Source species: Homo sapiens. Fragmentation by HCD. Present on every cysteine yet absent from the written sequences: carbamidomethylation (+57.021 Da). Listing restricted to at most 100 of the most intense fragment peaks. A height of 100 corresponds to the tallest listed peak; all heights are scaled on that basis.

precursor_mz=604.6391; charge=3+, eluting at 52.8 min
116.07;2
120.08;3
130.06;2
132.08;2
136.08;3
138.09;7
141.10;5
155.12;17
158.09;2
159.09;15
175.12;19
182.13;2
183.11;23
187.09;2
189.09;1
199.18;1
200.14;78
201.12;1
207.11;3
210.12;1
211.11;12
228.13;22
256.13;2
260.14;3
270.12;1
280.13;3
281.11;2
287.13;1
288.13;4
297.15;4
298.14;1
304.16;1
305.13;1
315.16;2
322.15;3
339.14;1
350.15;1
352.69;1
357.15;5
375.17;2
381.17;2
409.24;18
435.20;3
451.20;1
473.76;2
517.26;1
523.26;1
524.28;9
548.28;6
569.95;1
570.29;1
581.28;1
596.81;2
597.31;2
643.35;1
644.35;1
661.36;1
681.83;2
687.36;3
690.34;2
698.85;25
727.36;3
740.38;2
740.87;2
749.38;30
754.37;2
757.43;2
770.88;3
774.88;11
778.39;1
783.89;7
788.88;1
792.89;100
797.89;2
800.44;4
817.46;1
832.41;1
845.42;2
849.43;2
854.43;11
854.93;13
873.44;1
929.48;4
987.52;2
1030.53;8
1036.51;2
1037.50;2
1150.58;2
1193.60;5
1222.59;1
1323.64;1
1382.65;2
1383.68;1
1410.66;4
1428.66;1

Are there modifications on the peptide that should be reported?
Negative.

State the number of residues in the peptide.
Residues: 14.

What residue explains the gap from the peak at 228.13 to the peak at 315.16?
It works out to 87.03, which fits serine (S) (residue mass 87.03).

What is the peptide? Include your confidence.
NLSTWYTELREFRP
Probability correct: 99%

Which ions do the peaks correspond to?
116.07 y1; 120.08 imm F; 136.08 imm Y; 159.09 imm W; 183.11 internal LS-H2O; 189.09 internal ST; 200.14 a2; 201.12 internal LS; 210.12 y3++; 211.11 b2-NH3; 228.13 b2; 260.14 internal TW-CO; 270.12 internal TW-H2O; 288.13 internal TW; 297.15 b3-H2O; 298.14 b3-NH3; 315.16 b3; 322.15 internal WY-CO; 350.15 internal WY; 352.69 y5++; 357.15 internal STW-H2O; 375.17 internal STW; 409.24 y6++; 451.20 internal TWY; 473.76 y7++; 524.28 y8++; 548.28 y4; 596.81 y9-H2O++; 597.31 y9-NH3++; 687.36 y5-NH3; 690.34 y10-NH3++; 698.85 y10++; 740.38 y11-H2O++; 740.87 y11-NH3++; 749.38 y11++; 770.88 b12++; 783.89 y12-H2O++; 792.89 y12++; 800.44 y6-NH3; 817.46 y6; 849.43 y13++; 929.48 y7-NH3; 1030.53 y8-NH3; 1193.60 y9-NH3

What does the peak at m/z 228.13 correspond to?
m/z 228.13, ion b2, the first 2 residues (NL), charge 1+.

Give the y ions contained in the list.
y1, y3, y4, y5, y6, y7, y8, y10, y11, y12 and y13.

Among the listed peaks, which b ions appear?
b2, b3 and b12.